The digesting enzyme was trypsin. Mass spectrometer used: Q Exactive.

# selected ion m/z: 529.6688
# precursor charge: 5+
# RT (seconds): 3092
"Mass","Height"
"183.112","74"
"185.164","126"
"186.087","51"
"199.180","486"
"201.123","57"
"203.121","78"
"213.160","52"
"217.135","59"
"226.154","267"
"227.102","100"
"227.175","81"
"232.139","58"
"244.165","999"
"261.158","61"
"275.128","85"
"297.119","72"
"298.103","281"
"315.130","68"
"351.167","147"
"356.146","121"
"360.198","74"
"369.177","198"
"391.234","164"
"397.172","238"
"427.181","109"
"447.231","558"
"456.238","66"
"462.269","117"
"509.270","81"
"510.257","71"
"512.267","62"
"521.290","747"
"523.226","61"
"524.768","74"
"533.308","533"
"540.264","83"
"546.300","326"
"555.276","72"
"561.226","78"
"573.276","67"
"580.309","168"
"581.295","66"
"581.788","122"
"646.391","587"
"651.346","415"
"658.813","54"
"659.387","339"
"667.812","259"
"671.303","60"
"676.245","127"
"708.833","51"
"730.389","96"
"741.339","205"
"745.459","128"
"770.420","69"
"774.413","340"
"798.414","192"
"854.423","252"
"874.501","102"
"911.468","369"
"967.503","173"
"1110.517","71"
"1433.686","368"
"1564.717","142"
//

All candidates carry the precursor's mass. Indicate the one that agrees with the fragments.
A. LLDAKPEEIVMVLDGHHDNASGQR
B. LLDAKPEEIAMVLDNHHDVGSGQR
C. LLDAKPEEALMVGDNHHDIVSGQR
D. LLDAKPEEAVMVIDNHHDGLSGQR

Selected: C, LLDAKPEEALMVGDNHHDIVSGQR. A count of matched b and y ions gives 3 for A, 6 for B, 14 for C and 4 for D.

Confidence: 99%
Fragment assignments: [(199.180, "a(2)"), (227.175, "b(2)"), (356.146, "internal PEE"), (360.198, "y(3)"), (427.181, "internal PEEA"), (447.231, "y(4)"), (456.238, "y(8)^2+"), (524.768, "y(9)^2+"), (540.264, "internal PEEAL"), (546.300, "y(5)"), (573.276, "y(10)-NH3^2+"), (581.788, "y(10)^2+"), (658.813, "y(12)-H2O^2+"), (659.387, "y(6)"), (667.812, "y(12)^2+"), (671.303, "internal PEEALM"), (708.833, "y(13)-NH3^2+"), (774.413, "y(7)"), (911.468, "y(8)"), (967.503, "b(9)"), (1433.686, "y(13)"), (1564.717, "y(14)")]
Probably co-isolated: QGEVLAAFPK (2+), giving b(2) 186.087, y(2) 244.165, b(3) 315.130, y(3) 391.234, y(4) 462.269, y(5) 533.308, y(6) 646.391, y(7) 745.459, y(8) 874.501